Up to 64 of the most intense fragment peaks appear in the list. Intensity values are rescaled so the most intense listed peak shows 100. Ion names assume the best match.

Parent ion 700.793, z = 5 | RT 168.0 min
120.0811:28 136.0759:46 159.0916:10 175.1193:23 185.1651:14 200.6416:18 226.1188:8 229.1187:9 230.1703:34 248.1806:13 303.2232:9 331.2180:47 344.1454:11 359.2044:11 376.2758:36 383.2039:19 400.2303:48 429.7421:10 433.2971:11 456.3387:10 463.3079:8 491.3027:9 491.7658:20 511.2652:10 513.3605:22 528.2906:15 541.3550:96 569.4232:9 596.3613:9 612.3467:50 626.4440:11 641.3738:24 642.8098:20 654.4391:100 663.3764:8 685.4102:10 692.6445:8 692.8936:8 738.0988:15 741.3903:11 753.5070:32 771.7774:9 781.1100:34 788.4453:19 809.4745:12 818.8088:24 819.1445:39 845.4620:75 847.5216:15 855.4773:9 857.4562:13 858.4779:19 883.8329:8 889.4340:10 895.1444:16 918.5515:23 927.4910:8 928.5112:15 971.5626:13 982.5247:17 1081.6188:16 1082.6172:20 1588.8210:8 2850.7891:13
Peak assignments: {"imm. F": 120.08, "y1+": 175.12, "int(QP)": 226.12, "int(LD)": 229.12, "tag ion": 230.17, "a1+": 303.22, "b1+": 331.22, "int(LDD)": 344.15, "y3-NH3+": 383.20, "y3+": 400.23, "y8++": 491.77, "y4-NH3+": 511.27, "a3+": 513.36, "y4+": 528.29, "b3+": 541.36, "a4+": 626.44, "y5+": 641.37, "b4+": 654.44, "b5+": 753.51, "y6+": 788.45, "y7+": 845.46, "y8+": 982.52}
Proposed sequence: [TMT6plex]-TPLLVLDDVELM[Oxidation]PRPLLDELHGFLQPQR (confidence 0.90)
Mods: a TMT 6/10/11-plex tag on the N-terminus and oxidation on M12 | Chemical formula: C156[13C]4H260N39[15N]O45S | Theoretical neutral mass: 3498.9112 Da | Cleavages seen: 11 of 27 | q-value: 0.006 | Protein: Torsin-4A (TOR4A, Q9NXH8) | Precursor neutral mass: 3498.929 Da

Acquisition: Derived from Homo sapiens. Sample conditions: material: lung tissue; clinical group: never-smoker lung adenocarcinoma without EGFR or ALK alteration; extract: tryptic peptides, high-pH reversed-phase fraction, global proteome; fraction: 10. Enzyme used for proteolysis: trypsin. Setup: Q Exactive, HCD.